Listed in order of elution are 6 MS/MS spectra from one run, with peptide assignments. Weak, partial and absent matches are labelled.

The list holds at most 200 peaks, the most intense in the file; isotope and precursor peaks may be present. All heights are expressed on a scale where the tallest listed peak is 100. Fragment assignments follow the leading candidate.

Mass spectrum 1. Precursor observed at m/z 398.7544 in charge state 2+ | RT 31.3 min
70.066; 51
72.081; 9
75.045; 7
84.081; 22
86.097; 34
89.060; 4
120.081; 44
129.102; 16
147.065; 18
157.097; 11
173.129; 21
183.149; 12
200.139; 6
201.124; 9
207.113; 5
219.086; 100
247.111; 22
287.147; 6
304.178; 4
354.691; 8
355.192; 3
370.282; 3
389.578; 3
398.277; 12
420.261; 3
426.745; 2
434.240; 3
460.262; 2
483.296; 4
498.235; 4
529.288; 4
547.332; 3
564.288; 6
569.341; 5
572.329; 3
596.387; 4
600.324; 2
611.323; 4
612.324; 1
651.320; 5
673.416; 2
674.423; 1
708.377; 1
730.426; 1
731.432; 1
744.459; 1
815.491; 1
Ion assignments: -
Best candidate: no confident match
Precursor neutral mass: 795.494 Da

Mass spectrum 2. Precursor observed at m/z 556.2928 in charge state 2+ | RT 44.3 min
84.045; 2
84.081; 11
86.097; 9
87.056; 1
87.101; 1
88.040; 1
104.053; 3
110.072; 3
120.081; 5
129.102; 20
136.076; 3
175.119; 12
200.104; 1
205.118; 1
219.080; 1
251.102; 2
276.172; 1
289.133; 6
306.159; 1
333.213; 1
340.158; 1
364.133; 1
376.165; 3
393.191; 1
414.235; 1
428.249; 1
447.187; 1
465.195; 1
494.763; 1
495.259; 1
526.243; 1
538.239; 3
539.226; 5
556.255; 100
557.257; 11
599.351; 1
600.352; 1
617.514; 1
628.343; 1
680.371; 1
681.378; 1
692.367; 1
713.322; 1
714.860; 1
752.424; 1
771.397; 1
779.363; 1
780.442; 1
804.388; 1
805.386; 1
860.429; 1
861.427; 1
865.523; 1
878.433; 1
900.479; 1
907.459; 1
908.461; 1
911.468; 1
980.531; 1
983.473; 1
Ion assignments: 205.118 [y2 +VS]; 333.213 [y3 +K]; 983.473 [y8]; 779.363 [b6]; 907.459 [b7 +K]; 88.040 [y1-18]; 494.763 [b8-18^2+]; 495.259 [b8-17^2+]; 84.081 [immonium K-17]; 120.081 [immonium F]; 908.461 [b7 isotope]
Best candidate: KWTDTFKVS
Confidence: less likely, 30%
Not ruled out: -
Precursor neutral mass: 1110.571 Da

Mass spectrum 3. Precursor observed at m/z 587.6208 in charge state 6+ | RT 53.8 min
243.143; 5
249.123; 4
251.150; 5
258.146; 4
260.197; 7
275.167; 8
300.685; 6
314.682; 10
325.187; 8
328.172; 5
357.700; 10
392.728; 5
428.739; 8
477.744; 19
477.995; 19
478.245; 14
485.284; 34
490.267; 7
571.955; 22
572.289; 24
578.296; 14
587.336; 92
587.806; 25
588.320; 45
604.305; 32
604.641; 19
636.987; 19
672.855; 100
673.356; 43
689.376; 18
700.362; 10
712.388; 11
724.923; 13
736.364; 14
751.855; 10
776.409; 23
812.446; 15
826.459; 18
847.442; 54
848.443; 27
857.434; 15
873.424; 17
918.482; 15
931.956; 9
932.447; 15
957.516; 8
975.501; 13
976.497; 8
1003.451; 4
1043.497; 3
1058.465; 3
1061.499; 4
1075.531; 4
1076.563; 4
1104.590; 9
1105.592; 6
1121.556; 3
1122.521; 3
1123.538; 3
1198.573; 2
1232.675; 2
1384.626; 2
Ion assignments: 260.197 [y2 +IK]; 578.296 [y5 +SCQ]; 736.364 [y7 +SA]; 873.424 [y8 +H]; 751.855 [y13^2+]; 392.728 [b7^2+]
Best candidate: GVPFRVQIDTFKQNESGDYSEHLHSASCQIK
Confidence: about even, 60%
Not ruled out: -
Precursor neutral mass: 3519.681 Da

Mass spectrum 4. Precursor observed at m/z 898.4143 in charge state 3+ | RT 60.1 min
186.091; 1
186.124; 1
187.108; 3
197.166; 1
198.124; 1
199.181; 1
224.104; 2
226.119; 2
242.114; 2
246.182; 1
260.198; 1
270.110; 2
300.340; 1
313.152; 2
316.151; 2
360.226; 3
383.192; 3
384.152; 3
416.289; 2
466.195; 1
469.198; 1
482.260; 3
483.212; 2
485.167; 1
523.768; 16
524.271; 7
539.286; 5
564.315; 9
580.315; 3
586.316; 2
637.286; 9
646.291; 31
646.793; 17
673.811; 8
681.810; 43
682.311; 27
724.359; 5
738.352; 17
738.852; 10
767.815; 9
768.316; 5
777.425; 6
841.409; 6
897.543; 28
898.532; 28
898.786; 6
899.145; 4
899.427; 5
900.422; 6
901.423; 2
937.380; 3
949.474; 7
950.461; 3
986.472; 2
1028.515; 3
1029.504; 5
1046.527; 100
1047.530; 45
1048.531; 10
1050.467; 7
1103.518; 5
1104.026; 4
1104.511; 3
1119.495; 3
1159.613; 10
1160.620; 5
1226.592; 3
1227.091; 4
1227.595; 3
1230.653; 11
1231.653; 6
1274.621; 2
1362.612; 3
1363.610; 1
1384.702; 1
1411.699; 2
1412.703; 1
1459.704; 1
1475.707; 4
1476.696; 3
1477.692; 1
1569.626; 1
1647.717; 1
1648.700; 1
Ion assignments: -
Best candidate: no reliable match
Precursor neutral mass: 2692.221 Da

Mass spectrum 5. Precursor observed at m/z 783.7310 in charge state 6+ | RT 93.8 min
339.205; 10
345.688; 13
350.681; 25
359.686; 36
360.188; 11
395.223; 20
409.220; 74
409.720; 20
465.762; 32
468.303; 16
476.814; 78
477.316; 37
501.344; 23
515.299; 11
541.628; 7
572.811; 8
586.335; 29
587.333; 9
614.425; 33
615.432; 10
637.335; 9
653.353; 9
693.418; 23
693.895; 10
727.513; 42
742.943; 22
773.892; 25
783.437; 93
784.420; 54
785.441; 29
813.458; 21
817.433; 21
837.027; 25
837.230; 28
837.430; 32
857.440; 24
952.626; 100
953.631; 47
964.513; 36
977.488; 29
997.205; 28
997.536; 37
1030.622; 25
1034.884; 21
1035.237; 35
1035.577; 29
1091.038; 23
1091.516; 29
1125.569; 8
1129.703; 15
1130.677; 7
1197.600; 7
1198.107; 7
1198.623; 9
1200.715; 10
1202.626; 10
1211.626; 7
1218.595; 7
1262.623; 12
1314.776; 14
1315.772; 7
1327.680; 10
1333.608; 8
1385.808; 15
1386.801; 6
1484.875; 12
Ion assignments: -
Best candidate: no peptide assigned
Precursor neutral mass: 4696.342 Da

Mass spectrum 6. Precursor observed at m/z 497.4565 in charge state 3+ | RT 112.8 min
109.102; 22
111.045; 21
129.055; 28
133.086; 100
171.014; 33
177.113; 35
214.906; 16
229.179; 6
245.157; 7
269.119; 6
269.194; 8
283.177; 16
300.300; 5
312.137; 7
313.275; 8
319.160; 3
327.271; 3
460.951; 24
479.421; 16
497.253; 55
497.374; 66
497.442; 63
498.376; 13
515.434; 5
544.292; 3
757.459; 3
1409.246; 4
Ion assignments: -
Best candidate: none found
Precursor neutral mass: 1489.348 Da

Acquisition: The sample is from Mus musculus. Experimental condition: material: nuclear extract; extract: GFP-trap immunoprecipitate. The protease used was trypsin. The fragmentation method was HCD, and the measurements were made on Q Exactive HF-X.